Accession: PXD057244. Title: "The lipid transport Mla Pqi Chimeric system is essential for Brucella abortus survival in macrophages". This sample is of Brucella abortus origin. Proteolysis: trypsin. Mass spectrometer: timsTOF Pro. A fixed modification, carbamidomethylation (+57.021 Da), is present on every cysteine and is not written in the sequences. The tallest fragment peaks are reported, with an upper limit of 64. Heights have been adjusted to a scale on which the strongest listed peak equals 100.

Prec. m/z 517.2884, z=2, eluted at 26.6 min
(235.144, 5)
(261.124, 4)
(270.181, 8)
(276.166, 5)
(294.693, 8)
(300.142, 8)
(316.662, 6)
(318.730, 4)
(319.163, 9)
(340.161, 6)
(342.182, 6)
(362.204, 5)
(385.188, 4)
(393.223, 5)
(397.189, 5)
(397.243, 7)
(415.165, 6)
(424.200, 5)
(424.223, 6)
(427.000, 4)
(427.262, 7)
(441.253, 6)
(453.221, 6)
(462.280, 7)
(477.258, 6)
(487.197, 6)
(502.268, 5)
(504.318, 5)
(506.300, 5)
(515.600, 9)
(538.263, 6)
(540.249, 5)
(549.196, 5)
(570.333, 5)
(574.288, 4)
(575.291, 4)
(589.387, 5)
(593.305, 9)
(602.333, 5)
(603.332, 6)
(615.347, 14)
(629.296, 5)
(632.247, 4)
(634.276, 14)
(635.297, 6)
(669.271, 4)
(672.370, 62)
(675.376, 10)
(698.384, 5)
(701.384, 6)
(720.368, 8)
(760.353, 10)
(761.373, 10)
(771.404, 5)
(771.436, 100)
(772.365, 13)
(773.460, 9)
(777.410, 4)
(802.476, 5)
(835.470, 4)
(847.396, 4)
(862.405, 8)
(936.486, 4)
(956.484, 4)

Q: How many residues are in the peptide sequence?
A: A total of 9 residues.

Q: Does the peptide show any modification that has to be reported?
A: None.

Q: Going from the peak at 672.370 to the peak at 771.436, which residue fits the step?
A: Subtraction gives 99.066, which matches the residue mass of valine (V) (99.068).

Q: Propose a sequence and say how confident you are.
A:
  YVVGLTPER 0.99

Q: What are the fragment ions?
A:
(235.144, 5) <a2>
(261.124, 4) <?>
(270.181, 8) <VGL internal>
(276.166, 5) <?>
(294.693, 8) <?>
(300.142, 8) <?>
(316.662, 6) <?>
(318.730, 4) <?>
(319.163, 9) <?>
(340.161, 6) <?>
(342.182, 6) <?>
(362.204, 5) <b3>
(385.188, 4) <?>
(393.223, 5) <?>
(397.189, 5) <?>
(397.243, 7) <?>
(415.165, 6) <?>
(424.200, 5) <?>
(424.223, 6) <?>
(427.000, 4) <?>
(427.262, 7) <?>
(441.253, 6) <?>
(453.221, 6) <?>
(462.280, 7) <?>
(477.258, 6) <?>
(487.197, 6) <?>
(502.268, 5) <y4>
(504.318, 5) <?>
(506.300, 5) <?>
(515.600, 9) <?>
(538.263, 6) <?>
(540.249, 5) <?>
(549.196, 5) <?>
(570.333, 5) <?>
(574.288, 4) <?>
(575.291, 4) <?>
(589.387, 5) <?>
(593.305, 9) <?>
(602.333, 5) <?>
(603.332, 6) <?>
(615.347, 14) <y5>
(629.296, 5) <?>
(632.247, 4) <?>
(634.276, 14) <?>
(635.297, 6) <?>
(669.271, 4) <?>
(672.370, 62) <y6>
(675.376, 10) <?>
(698.384, 5) <?>
(701.384, 6) <?>
(720.368, 8) <?>
(760.353, 10) <?>
(761.373, 10) <?>
(771.404, 5) <?>
(771.436, 100) <y7>
(772.365, 13) <?>
(773.460, 9) <?>
(777.410, 4) <?>
(802.476, 5) <?>
(835.470, 4) <?>
(847.396, 4) <?>
(862.405, 8) <?>
(936.486, 4) <?>
(956.484, 4) <?>

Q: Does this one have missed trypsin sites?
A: No missed sites.